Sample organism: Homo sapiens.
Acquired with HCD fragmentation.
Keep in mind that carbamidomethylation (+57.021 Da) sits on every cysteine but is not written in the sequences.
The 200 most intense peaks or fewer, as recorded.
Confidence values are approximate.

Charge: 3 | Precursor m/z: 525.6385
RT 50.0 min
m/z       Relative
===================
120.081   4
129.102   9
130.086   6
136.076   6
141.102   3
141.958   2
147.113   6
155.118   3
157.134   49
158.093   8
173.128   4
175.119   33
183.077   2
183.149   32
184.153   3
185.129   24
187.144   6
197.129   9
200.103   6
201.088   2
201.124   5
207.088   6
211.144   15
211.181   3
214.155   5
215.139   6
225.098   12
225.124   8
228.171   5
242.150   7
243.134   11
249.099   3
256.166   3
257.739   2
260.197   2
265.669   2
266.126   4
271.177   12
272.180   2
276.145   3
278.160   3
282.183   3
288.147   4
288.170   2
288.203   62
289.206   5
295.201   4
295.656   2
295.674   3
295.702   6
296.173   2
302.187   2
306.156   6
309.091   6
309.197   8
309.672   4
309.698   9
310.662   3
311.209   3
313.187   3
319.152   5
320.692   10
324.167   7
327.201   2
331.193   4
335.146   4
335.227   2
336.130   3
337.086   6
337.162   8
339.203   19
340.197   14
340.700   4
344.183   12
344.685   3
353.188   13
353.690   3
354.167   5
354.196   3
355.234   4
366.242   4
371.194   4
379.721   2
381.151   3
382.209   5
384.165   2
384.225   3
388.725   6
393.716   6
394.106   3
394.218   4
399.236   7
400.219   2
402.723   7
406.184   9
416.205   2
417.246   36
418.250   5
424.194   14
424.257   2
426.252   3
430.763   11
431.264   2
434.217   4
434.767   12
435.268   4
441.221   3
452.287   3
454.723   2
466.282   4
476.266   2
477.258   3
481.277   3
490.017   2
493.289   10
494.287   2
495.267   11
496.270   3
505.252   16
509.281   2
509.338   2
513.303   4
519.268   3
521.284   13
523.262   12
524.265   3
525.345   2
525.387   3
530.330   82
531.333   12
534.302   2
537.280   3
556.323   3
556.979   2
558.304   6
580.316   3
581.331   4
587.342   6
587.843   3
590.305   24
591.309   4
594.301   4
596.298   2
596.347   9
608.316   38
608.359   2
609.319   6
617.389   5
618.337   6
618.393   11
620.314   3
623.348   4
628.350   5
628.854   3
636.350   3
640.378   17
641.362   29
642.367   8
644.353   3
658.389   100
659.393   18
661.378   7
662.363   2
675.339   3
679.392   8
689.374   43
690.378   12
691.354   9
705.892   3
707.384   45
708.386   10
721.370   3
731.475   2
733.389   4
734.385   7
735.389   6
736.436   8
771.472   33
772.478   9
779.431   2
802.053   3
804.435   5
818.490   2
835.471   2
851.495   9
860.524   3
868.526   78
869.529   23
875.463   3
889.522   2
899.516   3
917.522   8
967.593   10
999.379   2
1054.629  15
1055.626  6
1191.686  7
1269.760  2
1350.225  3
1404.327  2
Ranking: {"ALAQHSVPLQLELR": "99%"}
PTMs: none
Calculated mass: 1573.8940 Da
Precursor mass error: -0.2 ppm
Share of listed intensity explained: 72%
Bonds covered: 12 of 13
Source protein: Tumor necrosis factor receptor type 1-associated DEATH domain protein (TRADD, Q15628)
Observed mass: 1573.894 Da
Order taken from the database: A1-L2
Peak identities: y1 at 175.119, y2 at 288.203, y3 at 417.246, y4 at 530.330, y4 2+ at 265.669, y5 at 658.389, y6 at 771.472, y7 at 868.526, y7 2+ at 434.767, y8 at 967.593, y9 at 1054.629, y10 at 1191.686, y10 2+ at 596.347, b2 at 185.129, b3 at 256.166, b4 at 384.225, b5 at 521.284, b6 at 608.316, b7 at 707.384, b7 2+ at 354.196, b8 at 804.435, b8 2+ at 402.723, b9 at 917.522, b12 2+ at 644.353, y1-NH3 at 158.093, y2-NH3 at 271.177, y3-H2O at 399.236, y3-NH3 at 400.219, y4-NH3 at 513.303, y5-H2O at 640.378, y5-NH3 at 641.362, y5-H2O 2+ at 320.692, y7-NH3 at 851.495, y7-NH3 2+ at 426.252, y10-H2O 2+ at 587.342, b6-H2O at 590.305, b6-H2O 2+ at 295.656, b7-H2O at 689.374, b8-H2O 2+ at 393.716, b9-H2O at 899.516, a2 at 157.134, a3 at 228.171, a5 at 493.289, a6 at 580.316, a7 at 679.392, a9 at 889.522, internal PL-CO at 183.149, internal VP at 197.129, internal AQ at 200.103, internal HS-H2O at 207.088, internal PL at 211.144, internal LQ-CO at 214.155, internal LE-CO at 215.139, internal HS at 225.098, internal LE-H2O at 225.124, internal LQ at 242.150, internal LE at 243.134, internal QH at 266.126, internal HSV-H2O at 306.156, internal LAQ at 313.187, internal HSV at 324.167, internal AQH at 337.162, internal PLQ at 339.203, internal LQL at 355.234, internal QLE at 371.194, internal AQHS at 424.194, internal PLQL at 452.287, internal PLQLE at 581.331, internal PL-CO iso1 at 184.153, y2-NH3 iso1 at 272.180, y2 iso1 at 289.206, b8-H2O 2+ iso1 at 394.218, y3 iso1 at 418.250, y7 2+ iso1 at 435.268, y4 iso1 at 531.333, y10-H2O 2+ iso1 at 587.843, b6-H2O iso1 at 591.309, b6 iso1 at 609.319, y5-NH3 iso1 at 642.367, y5 iso1 at 659.393, b7-H2O iso1 at 690.378, b7 iso1 at 708.386, y6 iso1 at 772.478, y7 iso1 at 869.529, y9 iso1 at 1055.626